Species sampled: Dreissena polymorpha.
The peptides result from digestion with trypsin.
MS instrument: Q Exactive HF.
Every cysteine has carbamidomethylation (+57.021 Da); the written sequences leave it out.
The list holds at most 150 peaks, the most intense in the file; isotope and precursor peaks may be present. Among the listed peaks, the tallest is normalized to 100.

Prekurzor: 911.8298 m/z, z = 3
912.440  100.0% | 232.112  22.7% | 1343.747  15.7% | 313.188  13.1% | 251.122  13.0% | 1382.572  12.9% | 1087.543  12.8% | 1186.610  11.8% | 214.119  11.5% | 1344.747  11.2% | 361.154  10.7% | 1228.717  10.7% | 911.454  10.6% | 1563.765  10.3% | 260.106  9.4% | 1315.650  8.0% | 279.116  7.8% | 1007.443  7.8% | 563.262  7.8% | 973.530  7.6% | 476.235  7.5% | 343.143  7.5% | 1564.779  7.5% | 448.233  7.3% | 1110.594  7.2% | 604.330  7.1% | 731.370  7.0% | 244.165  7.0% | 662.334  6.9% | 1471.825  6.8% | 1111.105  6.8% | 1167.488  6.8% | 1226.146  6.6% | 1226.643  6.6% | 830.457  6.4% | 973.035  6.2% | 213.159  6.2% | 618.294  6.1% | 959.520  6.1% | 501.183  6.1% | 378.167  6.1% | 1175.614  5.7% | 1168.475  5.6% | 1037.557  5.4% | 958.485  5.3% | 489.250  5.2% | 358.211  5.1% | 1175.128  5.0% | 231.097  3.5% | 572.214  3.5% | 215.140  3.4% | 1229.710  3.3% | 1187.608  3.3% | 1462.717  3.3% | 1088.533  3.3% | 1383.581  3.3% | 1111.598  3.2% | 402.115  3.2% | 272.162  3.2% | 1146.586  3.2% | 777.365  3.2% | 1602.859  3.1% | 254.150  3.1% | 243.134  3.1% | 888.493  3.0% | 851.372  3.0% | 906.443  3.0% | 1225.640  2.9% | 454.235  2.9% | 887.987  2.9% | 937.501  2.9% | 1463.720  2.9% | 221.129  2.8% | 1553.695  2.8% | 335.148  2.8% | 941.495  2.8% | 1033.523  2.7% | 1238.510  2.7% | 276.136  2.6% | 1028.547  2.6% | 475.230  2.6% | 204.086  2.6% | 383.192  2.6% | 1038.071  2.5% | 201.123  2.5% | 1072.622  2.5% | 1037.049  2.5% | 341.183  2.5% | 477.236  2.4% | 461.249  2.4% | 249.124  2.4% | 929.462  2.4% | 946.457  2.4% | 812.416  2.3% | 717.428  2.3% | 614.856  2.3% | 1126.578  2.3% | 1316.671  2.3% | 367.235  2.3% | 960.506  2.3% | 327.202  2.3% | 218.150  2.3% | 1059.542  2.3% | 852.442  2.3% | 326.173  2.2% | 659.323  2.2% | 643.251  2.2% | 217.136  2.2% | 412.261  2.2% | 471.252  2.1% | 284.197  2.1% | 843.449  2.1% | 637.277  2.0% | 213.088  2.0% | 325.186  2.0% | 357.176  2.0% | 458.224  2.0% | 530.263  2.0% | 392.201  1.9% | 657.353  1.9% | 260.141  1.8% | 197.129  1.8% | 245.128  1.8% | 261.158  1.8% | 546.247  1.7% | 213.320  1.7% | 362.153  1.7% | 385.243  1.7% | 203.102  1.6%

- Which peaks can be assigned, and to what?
  y2 +AK	218.150
y4 +EE	476.235
y5 +K	604.330
y6 +I	717.428
y9 +LEI	1072.622
y11 +GV	1228.717
y11 2+	614.856
y12 +N(deam)	1343.747
y13 +K	1471.825
y14 +M	1602.859
y17 2+ +VTA	937.501
y18 2+ +A	973.035
y19 2+ +Q	1037.049
y20 2+ +F	1110.594
y21 2+ +E	1175.128
y22 2+ +T	1225.640
b3 +LGL	284.197
b4 +T	385.243
b9	959.520
b17 2+	887.987
y2-NH3	201.123
y4-H2O	458.224
y19-NH3 2+	1028.547
b4-H2O	367.235
b9-H2O	941.495
internal GLT-H2O	254.150
internal GLT	272.162
internal TEF	378.167
y4 isotope	477.236
b17 2+ isotope	888.493
y18 2+ isotope	973.530
y19 2+ isotope	1037.557
y20 2+ isotope	1111.105
y20 2+ 2nd isotope	1111.598
y22 2+ isotope	1226.146
y22 2+ 2nd isotope	1226.643
y11 isotope	1229.710
y12 isotope	1344.747

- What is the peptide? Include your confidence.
  LGLTEFQAVTAMKN(deam)GVLEIIKEEAK - 99%

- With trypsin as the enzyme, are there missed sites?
  The sequence shows 2: after K13 and K21.

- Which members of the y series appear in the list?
  y2, y4, y5, y6, y9, y11, y12, y13, y14, y17, y18, y19, y20, y21 and y22.

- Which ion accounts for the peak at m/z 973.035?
  Peak at m/z 973.035, assigned y18 2+: the last 18 residues (AVTAMKNGVLEIIKEEAK), charge 2+.